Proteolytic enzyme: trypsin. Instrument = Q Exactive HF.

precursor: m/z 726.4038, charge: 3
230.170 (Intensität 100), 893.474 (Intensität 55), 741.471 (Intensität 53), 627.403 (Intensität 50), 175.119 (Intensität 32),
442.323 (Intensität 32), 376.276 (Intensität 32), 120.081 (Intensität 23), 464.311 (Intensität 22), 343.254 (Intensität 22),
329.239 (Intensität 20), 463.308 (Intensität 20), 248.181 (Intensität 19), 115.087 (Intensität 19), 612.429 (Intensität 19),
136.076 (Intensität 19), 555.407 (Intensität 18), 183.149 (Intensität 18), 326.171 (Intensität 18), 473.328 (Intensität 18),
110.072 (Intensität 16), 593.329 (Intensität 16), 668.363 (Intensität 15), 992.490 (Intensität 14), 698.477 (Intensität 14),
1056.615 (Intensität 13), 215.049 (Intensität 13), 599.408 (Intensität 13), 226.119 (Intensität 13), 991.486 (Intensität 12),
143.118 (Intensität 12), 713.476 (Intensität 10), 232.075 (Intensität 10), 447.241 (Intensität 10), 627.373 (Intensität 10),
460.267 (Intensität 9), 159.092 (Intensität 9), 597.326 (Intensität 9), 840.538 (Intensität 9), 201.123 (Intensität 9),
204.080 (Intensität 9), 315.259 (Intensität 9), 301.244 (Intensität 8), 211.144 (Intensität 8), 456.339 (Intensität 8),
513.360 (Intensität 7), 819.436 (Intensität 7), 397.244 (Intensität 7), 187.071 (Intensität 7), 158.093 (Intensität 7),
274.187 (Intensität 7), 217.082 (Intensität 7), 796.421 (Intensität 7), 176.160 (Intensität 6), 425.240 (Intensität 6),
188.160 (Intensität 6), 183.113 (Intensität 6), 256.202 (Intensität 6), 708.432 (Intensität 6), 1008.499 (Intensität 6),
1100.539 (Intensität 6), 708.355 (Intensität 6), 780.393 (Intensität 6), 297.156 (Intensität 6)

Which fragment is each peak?
  230.170 whole tag
  893.474 y7
  741.471 b5
  175.119 y1
  442.323 b2
  329.239 b1
  612.429 b4
  555.407 b3
  326.171 y5-NH3 2+
  110.072 Imm-H
  668.363 y5
  1056.615 b8
  713.476 a5
  447.241 y7 2+
  460.267 y3
  159.092 Imm-W
  597.326 y4
  840.538 b6
  301.244 a1
  158.093 y1-NH3
  274.187 y2
  796.421 y6
  1008.499 y8
  297.156 int PQA

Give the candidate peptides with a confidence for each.
[TMT6plex]-VILGEVTDIDPQAHWVR, 99%

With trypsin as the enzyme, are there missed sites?
None were missed.